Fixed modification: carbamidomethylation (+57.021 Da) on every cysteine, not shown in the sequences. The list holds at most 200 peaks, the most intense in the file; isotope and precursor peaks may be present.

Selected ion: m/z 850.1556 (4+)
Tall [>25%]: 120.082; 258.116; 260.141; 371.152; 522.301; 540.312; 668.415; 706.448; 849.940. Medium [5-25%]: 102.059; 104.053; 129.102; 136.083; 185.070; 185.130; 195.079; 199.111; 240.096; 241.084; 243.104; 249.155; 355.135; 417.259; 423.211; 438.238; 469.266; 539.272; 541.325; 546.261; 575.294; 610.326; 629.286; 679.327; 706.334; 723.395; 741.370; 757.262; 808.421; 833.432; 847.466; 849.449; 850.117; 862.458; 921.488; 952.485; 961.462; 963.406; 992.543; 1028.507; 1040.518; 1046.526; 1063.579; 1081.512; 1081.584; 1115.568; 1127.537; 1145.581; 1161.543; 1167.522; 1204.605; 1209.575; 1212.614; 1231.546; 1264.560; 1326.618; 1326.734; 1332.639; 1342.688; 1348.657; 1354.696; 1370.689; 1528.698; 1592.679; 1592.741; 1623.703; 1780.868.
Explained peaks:
540.312 y5
371.152 b3
668.415 y6
1081.512 y20 2+
1115.568 y10-NH3
1348.657 y12
129.102 y1-H2O
1592.741 y14
Best candidate: [Acetyl]-AEQEPTPEQLAAIAAENEDSESVDYKPPAQK, tentative, 60%

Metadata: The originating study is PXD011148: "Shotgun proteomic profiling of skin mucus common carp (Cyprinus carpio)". Organism of origin: Cyprinus carpio. Conditions of this sample: material: skin mucus; treatment: Ichthyophthirius multifiliis exposure by cohabitation; time: 1 day post-exposure; group: exposed 1 day. Proteins were subjected to digestion with trypsin. The data come from TripleTOF 5600.